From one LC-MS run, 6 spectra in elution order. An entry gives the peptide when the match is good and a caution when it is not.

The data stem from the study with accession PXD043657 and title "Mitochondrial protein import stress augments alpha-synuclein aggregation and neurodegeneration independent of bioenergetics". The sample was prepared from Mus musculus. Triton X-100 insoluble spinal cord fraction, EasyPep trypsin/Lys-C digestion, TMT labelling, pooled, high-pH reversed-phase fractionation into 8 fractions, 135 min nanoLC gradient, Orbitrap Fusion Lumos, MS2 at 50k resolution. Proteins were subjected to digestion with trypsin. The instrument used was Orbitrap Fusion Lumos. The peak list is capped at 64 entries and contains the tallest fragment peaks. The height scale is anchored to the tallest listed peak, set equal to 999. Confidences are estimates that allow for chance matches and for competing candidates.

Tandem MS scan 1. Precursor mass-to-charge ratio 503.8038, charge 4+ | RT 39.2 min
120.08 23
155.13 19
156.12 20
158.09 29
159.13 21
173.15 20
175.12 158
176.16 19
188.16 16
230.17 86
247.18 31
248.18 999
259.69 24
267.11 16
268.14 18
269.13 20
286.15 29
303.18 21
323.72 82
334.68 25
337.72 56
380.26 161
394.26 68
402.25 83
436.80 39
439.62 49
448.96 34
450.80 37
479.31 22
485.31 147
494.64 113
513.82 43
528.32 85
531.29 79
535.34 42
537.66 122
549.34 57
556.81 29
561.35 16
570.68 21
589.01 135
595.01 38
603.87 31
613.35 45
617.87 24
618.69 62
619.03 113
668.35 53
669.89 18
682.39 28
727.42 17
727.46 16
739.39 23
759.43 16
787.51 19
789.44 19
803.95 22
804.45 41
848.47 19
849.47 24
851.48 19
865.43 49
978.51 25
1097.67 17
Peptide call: (tmt)-VLNDIISTMFNRK(tmt) isolated at M+3 - 20% or (tmt)-GLPPSAQAK(tmt)VAEVQR isolated at M+3 - 15%
More than one sequence is compatible with the scan.
Explained peaks for the first candidate:
Imm-F: 120.08
tag ion: 230.17
y3²⁺: 323.72
y7²⁺: 556.81
y8²⁺: 613.35
y9²⁺: 669.89
y10²⁺: 727.42

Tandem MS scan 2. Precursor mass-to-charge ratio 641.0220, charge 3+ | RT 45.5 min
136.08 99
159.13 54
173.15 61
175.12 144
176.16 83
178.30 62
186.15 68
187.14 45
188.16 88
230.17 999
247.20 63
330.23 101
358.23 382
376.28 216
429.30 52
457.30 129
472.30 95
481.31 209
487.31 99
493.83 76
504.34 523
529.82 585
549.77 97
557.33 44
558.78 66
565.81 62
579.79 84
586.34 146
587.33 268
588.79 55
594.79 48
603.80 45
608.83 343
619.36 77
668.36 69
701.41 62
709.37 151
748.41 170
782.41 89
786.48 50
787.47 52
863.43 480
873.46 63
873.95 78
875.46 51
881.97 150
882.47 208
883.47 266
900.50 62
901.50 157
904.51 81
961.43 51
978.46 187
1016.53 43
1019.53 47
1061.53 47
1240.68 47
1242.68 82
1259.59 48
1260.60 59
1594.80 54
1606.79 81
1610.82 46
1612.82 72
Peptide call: (tmt)-QVEK(tmt)N(deam)DEDQK(tmt) - 99%
Molecular formula: C73[13C]12H140N17[15N]3O29 | Precursor mass error: +1.7 ppm | Share of listed intensity explained: 56% | Species: Mus musculus
Explained peaks:
tag ion: 230.17
a1: 330.23
b1: 358.23
y1: 376.28
a2: 429.30
b2: 457.30
b4²⁺: 472.30
y2-NH3: 487.31
y2: 504.34
b5²⁺: 529.82
b3: 586.34
b6²⁺: 587.33
y3: 619.36
y7²⁺: 668.36
VEK(tmt)N(deam) internal: 701.41
b8²⁺: 709.37
y4: 748.41
y5: 863.43
y6-NH3: 961.43
y6: 978.46

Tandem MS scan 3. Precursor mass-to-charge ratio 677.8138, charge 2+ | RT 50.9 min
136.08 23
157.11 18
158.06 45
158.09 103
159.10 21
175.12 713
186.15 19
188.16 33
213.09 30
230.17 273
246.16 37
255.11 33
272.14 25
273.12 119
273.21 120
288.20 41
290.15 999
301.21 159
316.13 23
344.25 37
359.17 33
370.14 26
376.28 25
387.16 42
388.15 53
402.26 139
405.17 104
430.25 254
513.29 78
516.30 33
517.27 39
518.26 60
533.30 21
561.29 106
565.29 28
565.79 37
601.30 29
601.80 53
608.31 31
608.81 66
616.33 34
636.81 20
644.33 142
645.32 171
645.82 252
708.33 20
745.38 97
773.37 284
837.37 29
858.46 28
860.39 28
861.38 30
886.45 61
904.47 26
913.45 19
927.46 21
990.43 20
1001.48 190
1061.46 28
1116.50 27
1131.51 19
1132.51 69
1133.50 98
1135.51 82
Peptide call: (tmt)-AEMM(ox)ELN(deam)DR - 98%
Molecular formula: C51[13C]4H92N13[15N]O21S2 | Precursor mass error: +1.7 ppm | Share of listed intensity explained: 73% | Species: Mus musculus
Explained peaks:
y1-H2O: 157.11
y1-NH3: 158.09
y1: 175.12
tag ion: 230.17
y2-H2O: 272.14
y2-NH3: 273.12
a1: 273.21
y2: 290.15
b1: 301.21
y3-H2O: 387.16
y3-NH3: 388.15
a2: 402.26
y3: 405.17
b2: 430.25
y4: 518.26
a3: 533.30
b3: 561.29
b4-CH4SO: 644.33
precursor-CH4SO²⁺: 645.82
b4: 708.33
b5-CH4SO: 773.37
b5: 837.37
y7-CH4SO: 861.38
b6-CH4SO: 886.45
b7-CH4SO: 1001.48
b8-CH4SO: 1116.50

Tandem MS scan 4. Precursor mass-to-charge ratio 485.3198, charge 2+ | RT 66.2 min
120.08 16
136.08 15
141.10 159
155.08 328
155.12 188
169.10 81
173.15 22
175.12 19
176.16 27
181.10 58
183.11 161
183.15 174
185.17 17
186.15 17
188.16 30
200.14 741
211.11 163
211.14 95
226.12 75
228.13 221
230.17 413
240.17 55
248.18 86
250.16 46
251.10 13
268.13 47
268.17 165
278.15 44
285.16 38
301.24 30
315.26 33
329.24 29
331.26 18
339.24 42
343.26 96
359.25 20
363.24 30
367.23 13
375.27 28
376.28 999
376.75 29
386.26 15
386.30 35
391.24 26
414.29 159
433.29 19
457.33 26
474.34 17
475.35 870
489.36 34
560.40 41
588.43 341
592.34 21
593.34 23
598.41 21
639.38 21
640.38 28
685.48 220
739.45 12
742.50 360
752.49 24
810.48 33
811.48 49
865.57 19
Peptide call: NIGPLVK(tmt) - 98%
Molecular formula: C42[13C]4H81N10[15N]O11 | Precursor mass error: +3.0 ppm | Share of listed intensity explained: 72% | Species: Mus musculus
Explained peaks:
GP internal: 155.08
PL-CO internal: 183.15
a2: 200.14
b2-NH3: 211.11
PL internal: 211.14
b2: 228.13
tag ion: 230.17
b3-NH3: 268.13
IGP internal: 268.17
b3: 285.16
y1-NH3: 359.25
y5-NH3²⁺: 363.24
GPLV internal: 367.23
y1: 376.28
y2-H2O: 457.33
y2: 475.35
y3: 588.43
y4: 685.48
y5: 742.50

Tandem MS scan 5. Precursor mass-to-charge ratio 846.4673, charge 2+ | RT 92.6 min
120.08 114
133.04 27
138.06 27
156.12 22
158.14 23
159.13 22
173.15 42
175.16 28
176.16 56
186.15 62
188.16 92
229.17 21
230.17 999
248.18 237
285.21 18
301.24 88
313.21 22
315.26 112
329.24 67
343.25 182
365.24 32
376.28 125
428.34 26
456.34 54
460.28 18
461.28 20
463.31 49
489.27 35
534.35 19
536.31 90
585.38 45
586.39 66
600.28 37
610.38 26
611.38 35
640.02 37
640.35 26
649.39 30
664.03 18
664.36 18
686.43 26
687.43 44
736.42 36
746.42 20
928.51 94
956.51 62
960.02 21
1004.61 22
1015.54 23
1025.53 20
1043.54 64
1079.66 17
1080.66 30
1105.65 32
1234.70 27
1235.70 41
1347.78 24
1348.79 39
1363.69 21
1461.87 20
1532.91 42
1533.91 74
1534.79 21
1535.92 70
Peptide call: (tmt)-VC(cam)GSN(-nh3)LLSIC(cam)K(tmt) - 70%
Explained peaks:
Imm-C(cam): 133.04
tag ion: 230.17
a1: 301.24
b1: 329.24
y1: 376.28
a2: 461.28
b2: 489.27
y2: 536.31
y3: 649.39
y4: 736.42
a7: 928.51
b7: 956.51
a8: 1015.54
b8-H2O: 1025.53
b8: 1043.54
y10: 1363.69

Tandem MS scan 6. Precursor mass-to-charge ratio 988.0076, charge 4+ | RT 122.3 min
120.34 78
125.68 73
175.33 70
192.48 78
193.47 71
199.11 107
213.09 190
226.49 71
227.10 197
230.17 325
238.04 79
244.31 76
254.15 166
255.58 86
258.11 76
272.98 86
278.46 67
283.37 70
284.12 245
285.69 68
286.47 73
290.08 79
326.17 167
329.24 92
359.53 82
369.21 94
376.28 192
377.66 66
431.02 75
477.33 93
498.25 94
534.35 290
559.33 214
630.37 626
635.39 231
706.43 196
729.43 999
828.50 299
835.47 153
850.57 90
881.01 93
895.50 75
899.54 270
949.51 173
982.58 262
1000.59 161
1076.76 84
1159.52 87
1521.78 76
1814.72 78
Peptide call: (tmt)-VTEAVVATMPEGLTPDLVQEAC(cam)ESELNEATGTK(tmt) isolated at M+1 - 90%
Molecular formula: C162[13C]8H281N39[15N]2O61S2 | Share of listed intensity explained: 74% | Species: Mus musculus
Explained peaks:
TP internal: 199.11
PD internal: 213.09
PE internal: 227.10
tag ion: 230.17
QE internal: 258.11
PEG internal: 284.12
C(cam)E internal: 290.08
PDL internal: 326.17
b1: 329.24
GLTP internal: 369.21
y1: 376.28
y2: 477.33
PEGLT internal: 498.25
y3: 534.35
b3: 559.33
b4: 630.37
y4: 635.39
y5: 706.43
b5: 729.43
b6: 828.50
y6: 835.47
b7: 899.54
y7: 949.51
b8-H2O: 982.58
b8: 1000.59